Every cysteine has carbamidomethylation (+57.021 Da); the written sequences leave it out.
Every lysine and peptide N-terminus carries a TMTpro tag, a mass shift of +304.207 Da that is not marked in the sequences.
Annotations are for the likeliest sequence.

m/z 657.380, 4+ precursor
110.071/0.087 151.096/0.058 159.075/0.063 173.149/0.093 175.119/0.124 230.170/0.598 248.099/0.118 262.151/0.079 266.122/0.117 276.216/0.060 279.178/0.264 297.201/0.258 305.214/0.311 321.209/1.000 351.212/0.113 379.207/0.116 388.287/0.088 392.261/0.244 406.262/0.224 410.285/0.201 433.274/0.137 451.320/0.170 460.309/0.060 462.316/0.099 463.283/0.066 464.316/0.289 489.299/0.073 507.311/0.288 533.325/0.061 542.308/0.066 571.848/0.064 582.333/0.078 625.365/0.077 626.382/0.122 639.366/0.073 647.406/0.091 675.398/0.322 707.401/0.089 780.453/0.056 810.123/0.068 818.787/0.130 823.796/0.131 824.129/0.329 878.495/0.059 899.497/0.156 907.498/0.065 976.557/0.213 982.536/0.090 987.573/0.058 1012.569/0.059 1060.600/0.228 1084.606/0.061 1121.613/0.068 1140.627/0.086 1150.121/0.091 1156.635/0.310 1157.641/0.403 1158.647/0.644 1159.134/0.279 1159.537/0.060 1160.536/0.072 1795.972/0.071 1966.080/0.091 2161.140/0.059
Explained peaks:
* 305.21 = whole tag
* 406.26 = b1
* 433.27 = y5+++
* 451.32 = y1
* 489.30 = b2-H2O
* 507.31 = b2
* 647.41 = a4
* 675.40 = b4
* 707.40 = y13+++
* 878.50 = y9++
* 976.56 = y11++
* 1060.60 = y13++
Top hit: TTPAPVNQTDREKEK, probability 0.90
Formula: C95[13C]21H195N25[15N]6O36 | Calculated monoisotopic mass: 2625.4908 Da | Matched intensity: 21% | Bond coverage: 6 of 14 | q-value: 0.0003 | Protein: Neuron navigator 1 (NAV1, Q8NEY1) | Position in protein: 726-740

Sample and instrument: Organism: Homo sapiens. The proteins were cleaved with trypsin. Spectra were recorded on Orbitrap Exploris 480 using HCD fragmentation.